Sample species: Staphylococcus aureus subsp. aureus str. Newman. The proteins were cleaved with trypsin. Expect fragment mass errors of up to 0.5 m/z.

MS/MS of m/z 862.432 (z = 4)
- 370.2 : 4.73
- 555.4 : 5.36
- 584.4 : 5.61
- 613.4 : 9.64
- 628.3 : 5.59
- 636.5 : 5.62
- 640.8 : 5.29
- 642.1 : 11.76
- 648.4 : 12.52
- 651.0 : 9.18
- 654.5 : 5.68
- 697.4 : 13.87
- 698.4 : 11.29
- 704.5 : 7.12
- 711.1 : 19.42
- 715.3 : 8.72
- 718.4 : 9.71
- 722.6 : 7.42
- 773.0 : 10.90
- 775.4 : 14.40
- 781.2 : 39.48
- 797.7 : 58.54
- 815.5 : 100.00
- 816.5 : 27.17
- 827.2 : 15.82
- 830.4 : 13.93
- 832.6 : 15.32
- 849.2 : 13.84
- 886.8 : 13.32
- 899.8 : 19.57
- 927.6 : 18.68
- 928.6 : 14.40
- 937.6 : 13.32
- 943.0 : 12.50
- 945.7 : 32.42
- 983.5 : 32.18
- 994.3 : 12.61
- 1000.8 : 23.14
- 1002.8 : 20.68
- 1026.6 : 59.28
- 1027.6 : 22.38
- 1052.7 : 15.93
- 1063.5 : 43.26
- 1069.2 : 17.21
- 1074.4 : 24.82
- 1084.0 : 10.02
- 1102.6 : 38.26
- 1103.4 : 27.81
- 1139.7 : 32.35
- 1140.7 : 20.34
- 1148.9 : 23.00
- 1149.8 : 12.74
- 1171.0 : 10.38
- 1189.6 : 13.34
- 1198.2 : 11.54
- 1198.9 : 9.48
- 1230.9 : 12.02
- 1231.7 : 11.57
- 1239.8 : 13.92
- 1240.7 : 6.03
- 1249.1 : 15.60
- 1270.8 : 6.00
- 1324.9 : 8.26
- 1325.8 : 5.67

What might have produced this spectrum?
EIQQNHNLEHGFDLTNLYEVTK[Label:13C(6)15N(2)]PYIAEGR[Label:13C(6)15N(4)], confident

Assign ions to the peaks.
555.4	y5
613.4	b5
640.8	y11++
651.0	b11++
718.4	y6
781.2	y20+++
815.5	y7
816.5	y7 iso1
886.8	y15++
943.0	y16++
945.7	y24+++ or b16++
983.5	y25+++
1000.8	y17++
1002.8	b17++ or b25+++
1026.6	y26+++ or b26+++
1052.7	y9
1069.2	y27+++ or b27+++
1074.4	y18++
1084.0	b18++
1102.6	y19++
1139.7	b19-H2O++
1148.9	b19++
1171.0	y20++
1198.2	b20++
1239.8	b21-H2O++
1249.1	b21++

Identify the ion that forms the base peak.
m/z 815.5 is identified as y7, representing the last 7 residues (PYIAEGR), charge 1+.